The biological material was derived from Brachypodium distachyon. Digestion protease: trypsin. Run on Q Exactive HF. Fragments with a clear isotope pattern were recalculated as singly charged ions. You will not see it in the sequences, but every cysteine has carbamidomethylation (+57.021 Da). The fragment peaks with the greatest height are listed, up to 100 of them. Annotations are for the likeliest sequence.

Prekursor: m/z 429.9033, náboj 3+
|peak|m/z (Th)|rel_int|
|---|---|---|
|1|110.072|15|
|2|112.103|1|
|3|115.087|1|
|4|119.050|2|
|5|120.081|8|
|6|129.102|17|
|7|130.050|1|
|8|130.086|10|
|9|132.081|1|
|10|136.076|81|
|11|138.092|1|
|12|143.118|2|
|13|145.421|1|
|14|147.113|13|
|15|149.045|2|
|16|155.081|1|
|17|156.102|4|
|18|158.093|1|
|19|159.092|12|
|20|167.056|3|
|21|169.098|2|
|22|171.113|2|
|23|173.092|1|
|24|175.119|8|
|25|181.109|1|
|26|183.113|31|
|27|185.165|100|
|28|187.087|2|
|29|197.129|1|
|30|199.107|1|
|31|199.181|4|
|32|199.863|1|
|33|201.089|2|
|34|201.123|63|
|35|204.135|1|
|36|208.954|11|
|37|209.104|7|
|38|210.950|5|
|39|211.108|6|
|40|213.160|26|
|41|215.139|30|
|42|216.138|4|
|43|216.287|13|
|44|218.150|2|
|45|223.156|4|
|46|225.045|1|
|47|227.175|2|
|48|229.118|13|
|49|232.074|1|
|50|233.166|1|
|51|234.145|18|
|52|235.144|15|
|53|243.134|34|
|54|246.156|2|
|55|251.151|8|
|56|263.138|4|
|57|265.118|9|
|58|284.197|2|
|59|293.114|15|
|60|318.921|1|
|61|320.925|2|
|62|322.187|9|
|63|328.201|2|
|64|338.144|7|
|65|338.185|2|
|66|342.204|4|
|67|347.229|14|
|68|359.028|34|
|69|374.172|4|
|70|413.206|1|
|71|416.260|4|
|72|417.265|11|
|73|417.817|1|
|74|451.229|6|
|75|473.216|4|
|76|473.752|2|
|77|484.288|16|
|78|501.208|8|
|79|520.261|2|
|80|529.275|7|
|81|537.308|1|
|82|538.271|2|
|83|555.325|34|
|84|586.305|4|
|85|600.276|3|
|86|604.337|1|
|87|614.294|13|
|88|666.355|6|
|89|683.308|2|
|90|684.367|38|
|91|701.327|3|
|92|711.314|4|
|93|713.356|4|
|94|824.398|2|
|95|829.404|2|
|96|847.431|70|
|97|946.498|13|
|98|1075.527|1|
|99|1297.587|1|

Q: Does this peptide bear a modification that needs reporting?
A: No, nothing to report.

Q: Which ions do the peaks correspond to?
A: 110.07 (imm(H)); 129.10 (y1-18); 130.09 (y1-17); 136.08 (imm(Y)); 147.11 (y1); 173.09 (EA-28 internal); 181.11 (AH-28 internal); 183.11 (LS-18 internal); 185.17 (a2); 201.09 (EA internal); 201.12 (LS internal); 209.10 (AH internal); 211.11 (EV-18 internal); 213.16 (b2); 215.14 (LE-28 internal); 223.16 (HL-28 internal); 229.12 (EV internal); 234.15 (y2); 235.14 (VY-28 internal); 243.13 (LE internal); 251.15 (HL internal); 263.14 (VY internal); 265.12 (YE-28 internal); 293.11 (YE internal); 322.19 (AHL internal); 338.14 (EAH internal); 342.20 (b3); 347.23 (y3); 451.23 (EAHL internal); 473.75 (y8^2); 484.29 (y4); 501.21 (YEAH internal); 529.28 (y9-18^2); 538.27 (y9^2); 555.33 (y5); 586.31 (y10-17^2); 604.34 (b5); 666.36 (y6-18); 684.37 (y6); 847.43 (y7); 946.50 (y8)

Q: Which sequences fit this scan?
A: VLEVYEAHLSK
Assignment confidence: 99%
Could also be: -